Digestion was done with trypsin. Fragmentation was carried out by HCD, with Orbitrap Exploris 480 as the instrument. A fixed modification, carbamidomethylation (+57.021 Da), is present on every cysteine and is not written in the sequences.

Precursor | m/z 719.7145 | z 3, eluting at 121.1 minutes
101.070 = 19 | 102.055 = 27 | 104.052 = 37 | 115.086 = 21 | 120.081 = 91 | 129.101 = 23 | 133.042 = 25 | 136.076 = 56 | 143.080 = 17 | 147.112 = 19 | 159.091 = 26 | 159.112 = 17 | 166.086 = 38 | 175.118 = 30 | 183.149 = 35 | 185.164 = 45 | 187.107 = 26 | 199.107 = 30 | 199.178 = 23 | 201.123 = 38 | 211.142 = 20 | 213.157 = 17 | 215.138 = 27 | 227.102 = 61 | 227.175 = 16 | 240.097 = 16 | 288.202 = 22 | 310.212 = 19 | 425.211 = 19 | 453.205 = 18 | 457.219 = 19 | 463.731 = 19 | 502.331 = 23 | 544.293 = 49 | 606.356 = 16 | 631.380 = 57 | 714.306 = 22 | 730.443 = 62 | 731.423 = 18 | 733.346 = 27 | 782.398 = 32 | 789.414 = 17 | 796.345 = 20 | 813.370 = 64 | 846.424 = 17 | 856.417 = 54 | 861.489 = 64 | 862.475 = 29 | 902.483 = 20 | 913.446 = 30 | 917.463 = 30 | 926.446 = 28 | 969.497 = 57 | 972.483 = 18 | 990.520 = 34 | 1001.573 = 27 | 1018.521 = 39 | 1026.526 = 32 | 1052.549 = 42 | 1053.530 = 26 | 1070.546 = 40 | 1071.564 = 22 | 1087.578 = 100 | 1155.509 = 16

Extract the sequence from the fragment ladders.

The neutral mass calculated from the precursor m/z 719.7145 and charge 3+ is 2156.122 Da.

We read the y series from the C-terminus, starting from water plus a proton (19.018):
y1 175.118: +156.100 = R
y2 288.202: +113.084 = L/I
y4 502.331: +214.129 = a mass that would fit L/I + T
y5 631.380: +129.049 = E
y6 730.443: +99.063 = V
y7 861.489: +131.046 = M
y8 990.520: +129.031 = E
y9 1087.578: +97.058 = P
From the last y ion to the intact peptide (MH+): 1069.55 = an unassigned stretch

The b ladder begins at 1.007 (a proton) and is read from the N-terminus:
b2 227.175: +226.168 = a mass that would fit L/I + L/I
b ion 856.417: +629.242 = an unassigned stretch
b ion 969.497: +113.080 = L/I
b ion 1070.546: +101.049 = T

The steps fix [226.168][629.242]LTPEMVE[214.129]LR, where a mass stands for residues that they leave open. L = Leu or Ile.

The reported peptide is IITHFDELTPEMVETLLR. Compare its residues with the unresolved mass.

226.168 Da is II, whose residues add up to 226.168.
629.242 Da is THFDE, whose residues add up to 629.245.
214.129 Da is TL, whose residues add up to 214.132.
The peptide's calculated mass is 2156.119 Da.

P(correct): 0.99
Annotation:
m/z 1087.578: y9
m/z 120.081: immonium F
m/z 861.489: y7
m/z 730.443: y6
m/z 227.102: int. PE
m/z 631.380: y5
m/z 969.497: b8
m/z 856.417: b7
m/z 544.293: y9(2+)
m/z 1070.546: b9
m/z 104.052: immonium M
m/z 990.520: y8
m/z 199.107: int. TP
m/z 175.118: y1
m/z 215.138: int. IT
m/z 102.055: immonium E
m/z 502.331: y4
m/z 199.178: a2
m/z 288.202: y2
m/z 310.212: b3-H2O
m/z 227.175: b2